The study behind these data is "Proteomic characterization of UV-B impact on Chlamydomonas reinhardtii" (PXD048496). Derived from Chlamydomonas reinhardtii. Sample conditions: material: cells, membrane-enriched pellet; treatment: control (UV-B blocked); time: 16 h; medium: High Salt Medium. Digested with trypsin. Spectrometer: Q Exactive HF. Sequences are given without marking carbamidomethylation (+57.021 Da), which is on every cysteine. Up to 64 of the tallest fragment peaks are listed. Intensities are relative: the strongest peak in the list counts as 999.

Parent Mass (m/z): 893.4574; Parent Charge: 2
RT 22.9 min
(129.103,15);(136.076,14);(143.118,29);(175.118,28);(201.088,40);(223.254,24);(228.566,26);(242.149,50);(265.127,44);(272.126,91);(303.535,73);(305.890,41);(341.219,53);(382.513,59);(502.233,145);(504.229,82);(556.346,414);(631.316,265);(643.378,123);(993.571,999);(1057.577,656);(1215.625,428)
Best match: AVAEAEASPGM(+15.99)LSPAQIK
ID confidence: 90%
Not ruled out: none
Modifications: oxidation on M11
Molecular formula: C76H128N20O27S
Matched intensity: 81%
Bond coverage: 5 of 17
Protein's organism: Chlamydomonas reinhardtii
Stretches of unproven order: A1-A3, E4-E6, A7-S8, P9-L12, P14-K18
Peak annotations:
993.57  y10-CH4SO
1057.58  y10
1215.63  y12
556.35  y5
502.23  internal PGM(+15.99)LS
643.38  y6
272.13  internal AEA
242.15  b3
201.09  internal AE
143.12  a2
129.10  y1-H2O